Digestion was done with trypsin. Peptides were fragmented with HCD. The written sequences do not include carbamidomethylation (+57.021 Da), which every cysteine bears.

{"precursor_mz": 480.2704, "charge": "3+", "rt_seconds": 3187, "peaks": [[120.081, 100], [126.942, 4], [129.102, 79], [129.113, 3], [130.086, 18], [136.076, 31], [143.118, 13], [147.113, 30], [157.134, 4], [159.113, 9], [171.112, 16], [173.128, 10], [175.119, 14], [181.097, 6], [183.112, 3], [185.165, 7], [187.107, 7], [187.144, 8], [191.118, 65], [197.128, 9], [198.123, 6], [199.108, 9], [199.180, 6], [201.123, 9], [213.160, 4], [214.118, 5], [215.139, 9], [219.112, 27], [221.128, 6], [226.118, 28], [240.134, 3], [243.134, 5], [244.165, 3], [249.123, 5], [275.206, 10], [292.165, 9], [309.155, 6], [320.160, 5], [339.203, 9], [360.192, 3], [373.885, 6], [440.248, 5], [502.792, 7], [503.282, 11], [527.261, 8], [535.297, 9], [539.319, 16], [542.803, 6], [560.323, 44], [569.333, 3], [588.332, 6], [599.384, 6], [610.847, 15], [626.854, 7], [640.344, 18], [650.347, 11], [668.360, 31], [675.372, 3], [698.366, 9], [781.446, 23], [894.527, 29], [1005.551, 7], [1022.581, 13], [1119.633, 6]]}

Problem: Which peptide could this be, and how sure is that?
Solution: AFTPQLIETYKK, probability 99%

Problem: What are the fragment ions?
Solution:
147.11: y1
275.21: y2
539.32: y4
668.36: y5
781.45: y6
894.53: y7
1022.58: y8
1119.63: y9
560.32: y9^2
373.89: y9^3
610.85: y10^2
219.11: b2
320.16: b3
129.10: y1-H2O
130.09: y1-NH3
650.35: y5-H2O
1005.55: y8-NH3
502.79: y8-H2O^2
503.28: y8-NH3^2
675.37: y11-H2O^2
527.26: b5-H2O
640.34: b6-H2O
191.12: a2
292.17: a3
171.11: int(TP-CO)
181.10: int(TP-H2O)
198.12: int(PQ-CO)
199.11: int(TP)
215.14: int(IE-CO)
221.13: int(FT-CO)
226.12: int(PQ)
243.13: int(IE)
249.12: int(FT)
339.20: int(PQL)
440.25: int(TPQL)
120.08: F immonium
136.08: Y immonium